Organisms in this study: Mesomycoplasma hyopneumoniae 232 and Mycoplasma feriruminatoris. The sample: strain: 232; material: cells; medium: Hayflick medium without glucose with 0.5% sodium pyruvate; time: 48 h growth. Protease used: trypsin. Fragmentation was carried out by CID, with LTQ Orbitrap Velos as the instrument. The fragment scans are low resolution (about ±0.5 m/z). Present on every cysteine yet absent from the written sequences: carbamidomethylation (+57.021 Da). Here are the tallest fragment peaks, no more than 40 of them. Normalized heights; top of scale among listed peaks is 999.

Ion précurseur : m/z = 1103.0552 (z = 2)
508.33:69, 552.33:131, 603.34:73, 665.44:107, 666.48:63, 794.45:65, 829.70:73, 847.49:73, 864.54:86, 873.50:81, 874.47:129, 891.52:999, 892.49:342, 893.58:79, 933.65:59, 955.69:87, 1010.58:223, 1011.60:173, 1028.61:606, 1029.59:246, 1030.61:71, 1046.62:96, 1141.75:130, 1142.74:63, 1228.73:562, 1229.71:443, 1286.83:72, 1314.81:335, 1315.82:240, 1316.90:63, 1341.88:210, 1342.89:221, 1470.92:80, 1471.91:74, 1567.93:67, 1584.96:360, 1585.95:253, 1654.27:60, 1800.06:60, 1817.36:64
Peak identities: b4 508.33, y4 552.33, b5-H2O 603.34, y5 665.44, y6 794.45, b7-NH3 847.49, b7 864.54, y7-H2O 873.50, y7-NH3 874.47, y7 891.52, y7 13C 892.49, y8-H2O 1010.58, y8 1028.61, y8 13C 1029.59, b9-H2O 1046.62, y9 1141.75, y9 13C 1142.74, y10 1228.73, y10 13C 1229.71, a11 1286.83, b11 1314.81, b11 13C 1315.82, y11 1341.88, y11 13C 1342.89, y12 1470.92, y12 13C 1471.91, y13-NH3 1567.93, y13 1584.96, y13 13C 1585.95, b15-NH3 1800.06
Candidate: MFQTINEISIHPELYNQK 99%
Modifications: none; Calculated mass: 2204.0936 Da; Precursor mass error: +1.0 ppm; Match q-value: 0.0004; Protein: Asparagine--tRNA ligase (asnS, Q600N9); Neutral mass: 2204.096 Da; Order taken from the database: M1-T4, Y15-K18